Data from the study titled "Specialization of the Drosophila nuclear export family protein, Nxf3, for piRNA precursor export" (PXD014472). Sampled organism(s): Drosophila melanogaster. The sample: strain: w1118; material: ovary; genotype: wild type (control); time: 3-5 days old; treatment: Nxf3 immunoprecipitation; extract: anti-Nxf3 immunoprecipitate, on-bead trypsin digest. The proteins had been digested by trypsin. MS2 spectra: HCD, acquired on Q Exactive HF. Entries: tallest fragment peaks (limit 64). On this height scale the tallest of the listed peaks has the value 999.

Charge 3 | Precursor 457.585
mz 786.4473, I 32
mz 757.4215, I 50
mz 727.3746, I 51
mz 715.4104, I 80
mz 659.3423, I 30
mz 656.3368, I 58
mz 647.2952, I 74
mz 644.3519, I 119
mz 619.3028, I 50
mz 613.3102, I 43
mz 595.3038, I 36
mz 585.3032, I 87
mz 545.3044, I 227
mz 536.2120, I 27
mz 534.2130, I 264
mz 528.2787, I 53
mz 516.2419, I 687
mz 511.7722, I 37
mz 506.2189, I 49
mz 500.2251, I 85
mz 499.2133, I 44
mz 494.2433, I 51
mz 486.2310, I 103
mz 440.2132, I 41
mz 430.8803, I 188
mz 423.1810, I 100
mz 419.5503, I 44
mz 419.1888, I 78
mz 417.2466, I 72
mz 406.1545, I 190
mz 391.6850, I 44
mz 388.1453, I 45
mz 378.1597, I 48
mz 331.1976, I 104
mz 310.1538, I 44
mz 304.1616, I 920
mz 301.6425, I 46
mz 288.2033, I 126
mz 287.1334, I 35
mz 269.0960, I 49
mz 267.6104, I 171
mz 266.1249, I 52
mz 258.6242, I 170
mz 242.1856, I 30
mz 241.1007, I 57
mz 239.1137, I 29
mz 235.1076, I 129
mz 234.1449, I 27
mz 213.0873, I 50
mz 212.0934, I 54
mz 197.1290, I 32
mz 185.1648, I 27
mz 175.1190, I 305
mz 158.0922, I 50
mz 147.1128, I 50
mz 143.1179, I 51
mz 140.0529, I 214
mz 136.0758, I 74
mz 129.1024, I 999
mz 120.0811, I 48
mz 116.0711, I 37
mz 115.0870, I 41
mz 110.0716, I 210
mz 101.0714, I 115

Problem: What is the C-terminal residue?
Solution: Residue: arginine (R).

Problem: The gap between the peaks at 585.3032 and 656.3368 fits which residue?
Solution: The separation is 71.0336, consistent with alanine (A) at residue mass 71.0371.

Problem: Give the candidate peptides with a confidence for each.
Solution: KNQDVAAVQEIR (confident, 99%)

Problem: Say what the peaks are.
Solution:
  175.1190 y1
  288.2033 y2
  417.2466 y3
  545.3044 y4
  715.4104 y6
  786.4473 y7
  486.2310 b4
  585.3032 b5
  656.3368 b6
  727.3746 b7
  158.0922 y1-NH3
  528.2787 y4-NH3
  613.3102 y11-NH3++
  235.1076 b4-NH3++
  101.0714 immonium Q

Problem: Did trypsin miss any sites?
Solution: After K1; 1 in total.

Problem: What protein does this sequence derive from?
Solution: Probable 26S proteasome non-ATPase regulatory subunit 3 (Rpn3, P25161), residues 28 to 39 (shared; other genes: 1).